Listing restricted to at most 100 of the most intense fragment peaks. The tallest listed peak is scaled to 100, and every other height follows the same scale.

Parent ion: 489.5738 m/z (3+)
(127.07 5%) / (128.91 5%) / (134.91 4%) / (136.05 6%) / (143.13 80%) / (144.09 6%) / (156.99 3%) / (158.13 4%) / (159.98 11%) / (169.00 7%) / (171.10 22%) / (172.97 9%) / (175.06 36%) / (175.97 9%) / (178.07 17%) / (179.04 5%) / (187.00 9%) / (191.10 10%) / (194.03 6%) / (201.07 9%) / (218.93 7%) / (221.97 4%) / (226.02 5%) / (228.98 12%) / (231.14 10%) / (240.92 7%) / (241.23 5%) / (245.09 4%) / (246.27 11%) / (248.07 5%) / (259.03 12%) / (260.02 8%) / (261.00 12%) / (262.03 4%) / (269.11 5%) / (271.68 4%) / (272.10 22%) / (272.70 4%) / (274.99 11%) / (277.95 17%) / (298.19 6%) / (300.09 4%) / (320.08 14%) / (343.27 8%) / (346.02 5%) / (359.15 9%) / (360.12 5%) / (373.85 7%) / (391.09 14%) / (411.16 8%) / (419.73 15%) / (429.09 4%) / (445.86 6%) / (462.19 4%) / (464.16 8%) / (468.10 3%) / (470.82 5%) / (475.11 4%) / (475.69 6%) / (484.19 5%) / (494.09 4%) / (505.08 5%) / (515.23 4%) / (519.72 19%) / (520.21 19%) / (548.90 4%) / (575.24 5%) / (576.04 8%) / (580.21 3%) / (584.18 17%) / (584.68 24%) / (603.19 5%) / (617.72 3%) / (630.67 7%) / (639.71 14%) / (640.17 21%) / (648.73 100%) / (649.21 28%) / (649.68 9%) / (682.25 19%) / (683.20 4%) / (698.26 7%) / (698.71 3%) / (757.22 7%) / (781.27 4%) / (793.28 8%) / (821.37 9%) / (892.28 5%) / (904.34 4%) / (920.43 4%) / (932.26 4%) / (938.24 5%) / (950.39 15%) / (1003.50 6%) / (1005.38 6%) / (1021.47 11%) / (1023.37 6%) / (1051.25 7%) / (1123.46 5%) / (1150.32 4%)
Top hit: AVEEAERC[+57.0215]YLAR (almost certain)
Elemental formula: C61H99N19O21S
Precursor mass error: +0.8 ppm
Intensity explained: 42%
Cleavages seen: 9 of 11
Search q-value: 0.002
Measured neutral mass: 1465.700 Da
Fragment matches:
y10++	648.73
a2	143.13
y1	175.06
y9++	584.68
b2	171.10
a3	272.10
y5	682.25
y8++	519.72
y7-NH3	950.39
y6++	419.73
y2	246.27
y8-NH3	1021.47
y3	359.15
y6-NH3	821.37
b8-H2O++	464.16
y11++	698.26
imm Y	136.05
b4	429.09
y5 iso1	683.20
b3	300.09

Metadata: The enzyme used for digestion was trypsin. Fragmentation = HCD. Low-resolution MS/MS; allow 0.5 m/z on fragment masses.